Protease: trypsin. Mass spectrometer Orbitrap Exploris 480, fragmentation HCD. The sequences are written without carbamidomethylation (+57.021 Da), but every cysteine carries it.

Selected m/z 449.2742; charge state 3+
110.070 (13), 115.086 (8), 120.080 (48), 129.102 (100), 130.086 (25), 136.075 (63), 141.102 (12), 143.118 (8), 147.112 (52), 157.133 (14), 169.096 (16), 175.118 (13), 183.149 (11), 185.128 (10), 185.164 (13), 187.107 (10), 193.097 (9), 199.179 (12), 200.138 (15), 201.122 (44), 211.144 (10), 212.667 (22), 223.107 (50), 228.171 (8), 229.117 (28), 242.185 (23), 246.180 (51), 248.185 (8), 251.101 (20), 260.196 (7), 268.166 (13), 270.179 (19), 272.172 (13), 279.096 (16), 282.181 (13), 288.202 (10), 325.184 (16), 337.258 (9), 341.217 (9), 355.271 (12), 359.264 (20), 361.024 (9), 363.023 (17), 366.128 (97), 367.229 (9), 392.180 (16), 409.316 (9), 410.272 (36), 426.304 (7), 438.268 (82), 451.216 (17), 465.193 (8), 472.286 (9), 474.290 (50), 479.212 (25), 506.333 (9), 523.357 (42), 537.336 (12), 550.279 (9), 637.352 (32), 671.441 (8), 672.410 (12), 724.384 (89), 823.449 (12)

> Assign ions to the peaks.
  147.11 y1
  246.18 y2
  359.26 y3
  474.29 y4
  637.35 y5
  724.38 y6
  823.45 y7
  242.19 b2
  355.27 b3
  523.36 b5
  129.10 y1-H2O
  130.09 y1-NH3
  228.17 y2-H2O
  337.26 b3-H2O
  506.33 b5-NH3
  268.17 PAV internal
  282.18 LPA internal
  366.13 SYD internal
  392.18 YDI internal
  410.27 KLPA internal
  465.19 VSYD internal
  479.21 SYDI internal
  136.08 immonium Y

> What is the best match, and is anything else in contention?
{"IKLPAVSYDIVK": "99%"}